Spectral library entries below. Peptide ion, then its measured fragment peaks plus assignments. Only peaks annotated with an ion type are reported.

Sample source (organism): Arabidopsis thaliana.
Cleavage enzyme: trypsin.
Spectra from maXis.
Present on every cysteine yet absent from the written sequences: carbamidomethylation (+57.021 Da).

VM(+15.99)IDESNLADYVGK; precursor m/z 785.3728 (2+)
247.111 (0.577) = b2
303.201 (0.129) = y3
315.165 (0.130) = internal SNL
360.192 (0.182) = b3
466.264 (0.168) = y4
581.292 (0.165) = y5
652.332 (0.360) = y6
735.840 (0.154) = y13++
753.376 (0.363) = parent-CH4SO++
765.422 (0.190) = y7
776.864 (0.207) = parent-NH3++
879.450 (0.132) = y8
966.488 (0.522) = y9
1095.536 (0.253) = y10
1210.557 (0.477) = y11
1323.644 (1.000) = y12
Reliability: 99%